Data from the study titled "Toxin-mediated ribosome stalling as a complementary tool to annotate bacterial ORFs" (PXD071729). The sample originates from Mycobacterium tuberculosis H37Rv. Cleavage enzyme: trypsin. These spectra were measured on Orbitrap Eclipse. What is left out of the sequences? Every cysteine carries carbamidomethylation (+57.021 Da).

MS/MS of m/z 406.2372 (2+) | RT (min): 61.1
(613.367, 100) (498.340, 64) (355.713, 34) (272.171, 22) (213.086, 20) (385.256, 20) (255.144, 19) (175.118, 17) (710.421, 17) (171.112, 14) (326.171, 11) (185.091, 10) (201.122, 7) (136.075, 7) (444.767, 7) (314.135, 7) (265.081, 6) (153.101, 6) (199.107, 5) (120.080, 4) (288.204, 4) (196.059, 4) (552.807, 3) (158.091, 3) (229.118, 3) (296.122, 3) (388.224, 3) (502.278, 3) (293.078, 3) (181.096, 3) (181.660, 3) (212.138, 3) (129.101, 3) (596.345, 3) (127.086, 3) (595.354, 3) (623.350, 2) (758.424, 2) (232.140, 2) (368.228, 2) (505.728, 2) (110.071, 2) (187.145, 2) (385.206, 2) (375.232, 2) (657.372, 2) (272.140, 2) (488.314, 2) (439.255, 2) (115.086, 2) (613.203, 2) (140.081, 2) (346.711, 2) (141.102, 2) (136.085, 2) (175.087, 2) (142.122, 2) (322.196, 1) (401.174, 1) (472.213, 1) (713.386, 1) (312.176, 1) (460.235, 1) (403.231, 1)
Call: TPDLLPR (secure, 99%)
Formula: C36H62N10O11
Calculated mass: 810.4600 Da
Error: -0.1 ppm
Explained intensity: 79%
Cleavages seen: 6 of 6
Protein: Probable succinate dehydrogenase [iron-sulfur subunit] (Succinic dehydrogenase) (Rv0248c, O53670)
Location: 316-322
Observed mass: 810.460 Da
Order not shown by the fragments: none
Peak identities: 158.09: y1-NH3; 171.11: a2; 175.12: y1; 181.10: b2-H2O; 185.09: internal PD-CO; 199.11: b2; 201.12: internal DL-CO; 213.09: internal PD; 229.12: internal DL; 255.14: y2-NH3; 272.17: y2; 296.12: b3-H2O; 314.14: b3; 326.17: internal PDL; 346.71: y6-H2O++; 355.71: y6++; 368.23: y3-NH3; 385.26: y3; 439.26: internal PDLL; 498.34: y4; 595.35: y5-H2O; 596.35: y5-NH3; 613.37: y5; 710.42: y6